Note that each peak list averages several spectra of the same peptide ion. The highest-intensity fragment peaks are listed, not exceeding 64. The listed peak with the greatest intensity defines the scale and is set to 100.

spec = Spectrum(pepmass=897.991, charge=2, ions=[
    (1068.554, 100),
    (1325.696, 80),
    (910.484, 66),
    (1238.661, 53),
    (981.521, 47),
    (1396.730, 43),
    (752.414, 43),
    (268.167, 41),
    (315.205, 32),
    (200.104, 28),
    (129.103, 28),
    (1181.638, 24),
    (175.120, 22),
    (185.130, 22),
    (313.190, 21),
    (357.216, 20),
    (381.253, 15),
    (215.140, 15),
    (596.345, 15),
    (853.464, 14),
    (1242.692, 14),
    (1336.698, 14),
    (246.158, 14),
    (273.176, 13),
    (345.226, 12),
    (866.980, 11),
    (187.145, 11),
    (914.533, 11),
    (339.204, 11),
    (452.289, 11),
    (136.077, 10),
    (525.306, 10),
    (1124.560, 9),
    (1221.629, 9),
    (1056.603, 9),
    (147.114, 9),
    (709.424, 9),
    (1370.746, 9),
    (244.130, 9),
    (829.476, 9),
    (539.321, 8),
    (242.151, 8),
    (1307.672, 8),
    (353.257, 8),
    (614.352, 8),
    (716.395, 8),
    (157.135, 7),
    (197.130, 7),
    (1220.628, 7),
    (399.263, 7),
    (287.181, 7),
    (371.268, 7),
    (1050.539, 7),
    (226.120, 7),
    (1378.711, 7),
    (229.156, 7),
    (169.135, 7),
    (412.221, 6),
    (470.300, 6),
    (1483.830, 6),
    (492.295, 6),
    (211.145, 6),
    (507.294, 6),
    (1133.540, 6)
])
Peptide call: LATLASGLSAGTPYFVAR (very strong, 99%)
Calculated mass: 1793.9676 Da; Intensity explained: 70%; Bonds covered: 14 of 17; Source protein: Ferredoxin-type protein NapG (napG, P0AAL3); Position in protein: 78-95; Residues whose order the peaks leave open: L1-A2, T3-L4, P13-Y14
Explained peaks:
y1	175.12
y2	246.16
y3	345.23
y4	492.30
y6	752.41
y7	853.46
y8	910.48
y9	981.52
y10	1068.55
y11	1181.64
y12	1238.66
y13	1325.70
y14	1396.73
b2	185.13
b4	399.26
b5	470.30
b7	614.35
y10-H2O	1050.54
y12-NH3	1221.63
y13-H2O	1307.67
y14-H2O	1378.71
b3-H2O	268.17
b4-H2O	381.25
b5-H2O	452.29
b6-H2O	539.32
b7-H2O	596.35
b8-H2O	709.42
a2	157.14
a4	371.27
int. TL-CO	187.15
int. TL-H2O	197.13
int. TL	215.14
int. ATLA	357.22
Imm-Y	136.08

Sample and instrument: The sample derives from Escherichia coli. Fragmentation = HCD.